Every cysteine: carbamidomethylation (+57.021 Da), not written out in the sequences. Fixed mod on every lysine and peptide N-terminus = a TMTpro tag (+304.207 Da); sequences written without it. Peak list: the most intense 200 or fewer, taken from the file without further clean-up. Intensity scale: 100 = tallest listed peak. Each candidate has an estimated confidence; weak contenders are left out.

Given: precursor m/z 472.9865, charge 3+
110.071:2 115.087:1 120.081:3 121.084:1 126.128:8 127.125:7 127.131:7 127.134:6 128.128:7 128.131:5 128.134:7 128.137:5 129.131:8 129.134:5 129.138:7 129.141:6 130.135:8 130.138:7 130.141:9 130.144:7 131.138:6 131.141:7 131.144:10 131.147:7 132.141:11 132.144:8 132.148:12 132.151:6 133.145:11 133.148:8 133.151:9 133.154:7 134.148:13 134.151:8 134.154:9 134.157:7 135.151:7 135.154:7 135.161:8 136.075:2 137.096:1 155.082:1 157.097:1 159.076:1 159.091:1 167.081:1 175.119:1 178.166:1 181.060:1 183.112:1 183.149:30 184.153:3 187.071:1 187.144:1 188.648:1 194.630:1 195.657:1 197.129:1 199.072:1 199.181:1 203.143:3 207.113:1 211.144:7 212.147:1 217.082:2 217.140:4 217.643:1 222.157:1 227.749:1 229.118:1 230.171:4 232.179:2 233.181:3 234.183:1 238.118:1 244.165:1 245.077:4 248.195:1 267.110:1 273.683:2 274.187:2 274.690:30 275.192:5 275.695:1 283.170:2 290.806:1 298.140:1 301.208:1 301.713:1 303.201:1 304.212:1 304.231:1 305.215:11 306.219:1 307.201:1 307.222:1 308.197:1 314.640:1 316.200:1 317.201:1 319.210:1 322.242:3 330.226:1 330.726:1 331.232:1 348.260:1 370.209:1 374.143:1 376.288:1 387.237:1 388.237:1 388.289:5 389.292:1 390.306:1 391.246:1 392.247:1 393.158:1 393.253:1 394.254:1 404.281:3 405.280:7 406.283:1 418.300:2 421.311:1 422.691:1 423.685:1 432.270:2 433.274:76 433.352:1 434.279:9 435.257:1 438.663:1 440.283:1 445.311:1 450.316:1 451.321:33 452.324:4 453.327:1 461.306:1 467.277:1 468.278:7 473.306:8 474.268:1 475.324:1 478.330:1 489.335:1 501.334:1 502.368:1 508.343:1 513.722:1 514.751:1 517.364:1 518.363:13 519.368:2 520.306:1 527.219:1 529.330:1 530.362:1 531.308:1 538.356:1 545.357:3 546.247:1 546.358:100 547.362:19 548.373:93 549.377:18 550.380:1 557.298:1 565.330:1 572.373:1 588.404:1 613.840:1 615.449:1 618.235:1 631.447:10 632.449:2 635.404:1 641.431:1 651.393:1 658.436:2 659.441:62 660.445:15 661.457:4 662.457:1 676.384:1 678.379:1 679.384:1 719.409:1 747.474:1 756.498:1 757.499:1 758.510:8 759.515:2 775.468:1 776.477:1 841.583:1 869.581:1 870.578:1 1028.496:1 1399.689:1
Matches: {"QLLPLPK": "medium", "QLLPIPK": "very low"}
I/L variants: identical fragment masses.
What each peak is for the leading candidate:
451.321 y_1+
548.373 y_2+
274.690 y_2++
661.457 y_3+
758.510 y_4+
433.274 b_1+
546.358 b_2+
659.441 b_3+
756.498 b_4+
869.581 b_5+
530.362 y_2-H2O+
529.330 b_2-NH3+
641.431 b_3-H2O+
405.280 a_1+
518.363 a_2+
631.447 a_3+
841.583 a_5+
183.149 internal LP-CO
211.144 internal LP
308.197 internal PLP
305.215 intact tag
126.128 reporter
127.125 reporter
127.131 reporter
127.134 reporter
128.128 reporter
128.131 reporter
128.134 reporter
128.137 reporter
129.131 reporter
129.134 reporter
129.138 reporter
129.141 reporter
130.135 reporter
130.138 reporter
130.141 reporter
130.144 reporter
131.138 reporter
131.141 reporter
131.144 reporter
131.147 reporter
132.141 reporter
132.144 reporter
132.148 reporter
132.151 reporter
133.145 reporter
133.148 reporter
133.151 reporter
133.154 reporter
134.148 reporter
134.151 reporter
134.154 reporter
134.157 reporter
135.151 reporter
135.154 reporter
135.161 reporter
184.153 internal LP-CO 13C
212.147 internal LP 13C
275.192 y_2++ 13C
275.695 y_2++ 13C2
306.219 intact tag 13C
406.283 a_1+ 13C
434.279 b_1+ 13C
452.324 y_1+ 13C
453.327 y_1+ 13C2
519.368 a_2+ 13C
547.362 b_2+ 13C
549.377 y_2+ 13C
550.380 y_2+ 13C2
632.449 a_3+ 13C
660.445 b_3+ 13C
662.457 y_3+ 13C
757.499 b_4+ 13C
759.515 y_4+ 13C
870.578 b_5+ 13C

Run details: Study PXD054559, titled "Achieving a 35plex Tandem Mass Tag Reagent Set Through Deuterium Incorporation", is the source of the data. Sample source (organism): Homo sapiens. Sample details: material: cells. enzyme=trypsin. Peptides were fragmented with HCD.